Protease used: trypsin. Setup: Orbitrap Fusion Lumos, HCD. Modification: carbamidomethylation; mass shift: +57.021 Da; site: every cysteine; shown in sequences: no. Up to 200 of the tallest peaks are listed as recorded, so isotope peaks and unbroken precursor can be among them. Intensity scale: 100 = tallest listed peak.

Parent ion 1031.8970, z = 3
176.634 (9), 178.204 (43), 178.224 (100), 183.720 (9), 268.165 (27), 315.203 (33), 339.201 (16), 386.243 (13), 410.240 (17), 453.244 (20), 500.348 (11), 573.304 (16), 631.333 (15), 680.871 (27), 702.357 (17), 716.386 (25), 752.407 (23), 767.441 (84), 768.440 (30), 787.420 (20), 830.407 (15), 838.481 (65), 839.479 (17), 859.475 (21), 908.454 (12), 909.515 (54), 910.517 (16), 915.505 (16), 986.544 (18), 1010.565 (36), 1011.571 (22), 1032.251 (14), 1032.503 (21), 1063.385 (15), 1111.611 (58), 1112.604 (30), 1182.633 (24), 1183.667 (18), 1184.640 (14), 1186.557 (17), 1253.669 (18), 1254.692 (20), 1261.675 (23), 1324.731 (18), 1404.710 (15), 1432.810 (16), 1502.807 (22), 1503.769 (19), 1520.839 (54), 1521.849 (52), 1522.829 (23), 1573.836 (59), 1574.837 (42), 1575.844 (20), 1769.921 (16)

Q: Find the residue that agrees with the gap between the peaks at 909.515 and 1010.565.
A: The separation is 101.050, consistent with threonine (T) at residue mass 101.048.

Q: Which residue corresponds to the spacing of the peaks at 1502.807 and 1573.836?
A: A residue mass of 71.037, that of alanine (A), matches the observed gap of 71.029.

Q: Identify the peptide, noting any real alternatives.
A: VK(gg)AFLADPSAFVAAAPVAAATTAAPAAAAAPAK
Confidence: secure, 99%

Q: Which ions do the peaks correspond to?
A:
m/z 268.165: int(APV)
m/z 315.203: y3
m/z 339.201: int(AAPV)
m/z 386.243: y4
m/z 410.240: int(PVAAA)
m/z 453.244: int(PAAAAA)
m/z 573.304: int(PSAFVA)
m/z 631.333: b11²⁺
m/z 680.871: b12²⁺
m/z 716.386: b13²⁺
m/z 752.407: y18-NH3²⁺
m/z 767.441: y9
m/z 768.440: y9 13C
m/z 787.420: b15²⁺
m/z 838.481: y10
m/z 839.479: y10 13C
m/z 859.475: b7
m/z 909.515: y11
m/z 910.517: y11 13C
m/z 1010.565: y12
m/z 1011.571: y12 13C
m/z 1111.611: y13
m/z 1112.604: y13 13C
m/z 1182.633: y14
m/z 1253.669: y15
m/z 1261.675: b11
m/z 1324.731: y16
m/z 1502.807: b14
m/z 1520.839: y18
m/z 1521.849: y18 13C
m/z 1573.836: b15
m/z 1574.837: b15 13C
m/z 1575.844: b15 13C2

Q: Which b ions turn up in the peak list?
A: b7, b11, b12, b13, b14 and b15.

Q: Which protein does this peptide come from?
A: Large ribosomal subunit protein uL10 (RPLP0, P05388), residues 265 to 297.

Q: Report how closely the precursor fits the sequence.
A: Calc. m/z 1031.8959, error +1.1 ppm.